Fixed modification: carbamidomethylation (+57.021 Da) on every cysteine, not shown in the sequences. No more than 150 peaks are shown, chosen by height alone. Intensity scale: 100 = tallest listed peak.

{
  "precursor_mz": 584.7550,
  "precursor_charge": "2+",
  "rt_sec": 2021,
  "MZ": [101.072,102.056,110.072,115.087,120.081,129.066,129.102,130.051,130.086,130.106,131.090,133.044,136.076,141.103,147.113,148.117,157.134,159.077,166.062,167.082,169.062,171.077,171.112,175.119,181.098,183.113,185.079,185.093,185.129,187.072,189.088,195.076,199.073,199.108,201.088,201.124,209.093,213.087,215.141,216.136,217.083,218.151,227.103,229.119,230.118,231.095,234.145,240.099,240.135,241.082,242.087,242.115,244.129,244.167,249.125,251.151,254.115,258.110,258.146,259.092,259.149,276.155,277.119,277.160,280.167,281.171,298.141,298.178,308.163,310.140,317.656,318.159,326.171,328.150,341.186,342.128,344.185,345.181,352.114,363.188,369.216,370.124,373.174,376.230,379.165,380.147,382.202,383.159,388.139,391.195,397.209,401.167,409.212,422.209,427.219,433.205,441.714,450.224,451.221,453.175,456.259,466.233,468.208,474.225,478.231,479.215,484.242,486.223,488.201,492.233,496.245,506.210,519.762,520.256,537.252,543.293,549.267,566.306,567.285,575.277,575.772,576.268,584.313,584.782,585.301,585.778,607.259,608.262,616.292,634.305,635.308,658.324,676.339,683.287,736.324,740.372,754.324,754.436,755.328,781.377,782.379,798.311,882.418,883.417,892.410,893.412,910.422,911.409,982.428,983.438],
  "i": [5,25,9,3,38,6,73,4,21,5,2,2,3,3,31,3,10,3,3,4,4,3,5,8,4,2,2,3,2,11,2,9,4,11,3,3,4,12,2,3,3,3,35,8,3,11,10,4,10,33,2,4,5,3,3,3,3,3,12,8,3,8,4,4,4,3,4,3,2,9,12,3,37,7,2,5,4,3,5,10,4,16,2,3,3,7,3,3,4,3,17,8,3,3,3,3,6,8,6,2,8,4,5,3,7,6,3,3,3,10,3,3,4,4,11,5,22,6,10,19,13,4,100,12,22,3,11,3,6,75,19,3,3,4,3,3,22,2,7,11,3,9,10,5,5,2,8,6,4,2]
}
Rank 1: EEEFPSSESK, 0.99
Formula: C49H73N11O22
Intensity explained: 38%
Cleavages seen: 8 of 9
Measured neutral mass: 1167.495 Da
Peaks accounted for: y1 at 147.11 | y2 at 234.15 | y3 at 363.19 | y4 at 450.22 | y5 at 537.25 | y6 at 634.31 | y6++ at 317.66 | y7 at 781.38 | y7++ at 391.20 | y8 at 910.42 | b2 at 259.09 | b3 at 388.14 | y1-H2O at 129.10 | y1-NH3 at 130.09 | y2-H2O at 216.14 | y3-H2O at 345.18 | y6-H2O at 616.29 | y8-H2O at 892.41 | b2-H2O at 241.08 | b3-H2O at 370.12 | a1 at 102.06 | a2 at 231.10 | int PSSE at 401.17 | int PSSES at 488.20 | F immonium at 120.08 | y1-H2O isotope at 130.11 | y1-NH3 isotope at 131.09 | y1 isotope at 148.12 | b2-H2O isotope at 242.09 | y6++ isotope at 318.16 | y6 isotope at 635.31 | y7 isotope at 782.38 | y8-H2O isotope at 893.41

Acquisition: The sample was prepared from Homo sapiens. Conditions of this sample: material: ejaculated spermatozoa. Protease for the digest: trypsin. The fragments were produced by HCD.